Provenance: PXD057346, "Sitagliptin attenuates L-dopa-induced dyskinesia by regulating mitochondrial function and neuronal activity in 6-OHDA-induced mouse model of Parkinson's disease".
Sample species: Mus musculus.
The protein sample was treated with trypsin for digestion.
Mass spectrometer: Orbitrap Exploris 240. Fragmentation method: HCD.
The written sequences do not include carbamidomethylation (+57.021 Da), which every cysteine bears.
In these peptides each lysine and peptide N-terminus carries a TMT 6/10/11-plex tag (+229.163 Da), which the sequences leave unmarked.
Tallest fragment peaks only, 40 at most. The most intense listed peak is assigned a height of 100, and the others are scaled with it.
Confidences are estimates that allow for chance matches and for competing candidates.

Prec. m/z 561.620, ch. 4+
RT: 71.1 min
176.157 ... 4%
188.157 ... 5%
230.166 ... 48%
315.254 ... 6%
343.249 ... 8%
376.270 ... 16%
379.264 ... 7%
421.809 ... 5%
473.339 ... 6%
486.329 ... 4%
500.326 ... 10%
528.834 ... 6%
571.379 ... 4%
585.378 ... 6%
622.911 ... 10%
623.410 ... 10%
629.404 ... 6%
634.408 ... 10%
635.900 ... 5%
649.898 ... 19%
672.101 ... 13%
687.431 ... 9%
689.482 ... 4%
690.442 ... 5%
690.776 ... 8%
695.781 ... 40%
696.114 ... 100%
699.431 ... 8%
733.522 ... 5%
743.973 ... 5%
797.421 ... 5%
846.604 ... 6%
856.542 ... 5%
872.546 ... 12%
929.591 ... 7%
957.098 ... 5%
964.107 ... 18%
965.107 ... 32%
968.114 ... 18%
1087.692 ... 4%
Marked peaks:
- intact tag, 230.166
- a1, 315.254
- b1, 343.249
- y1, 376.270
- b3 2+, 379.264
- y4 2+, 473.339
- b5 2+, 500.326
- b6 2+, 528.834
- b7 2+, 585.378
- y7 2+, 622.911
- y7 2+ 13C, 623.410
- y11 3+, 634.408
- b8 2+, 649.898
- y8 2+, 687.431
- b9 2+, 699.431
- y2, 733.522
- y9 2+, 743.973
- y3, 846.604
ID: IGKIEGLEVLKK
Conf.: confident
Runners-up: none in contention
Mods: only the fixed ones; Intensity explained: 39%; Cleavages seen: 10 of 11; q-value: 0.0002; Order taken from the database: G2-K3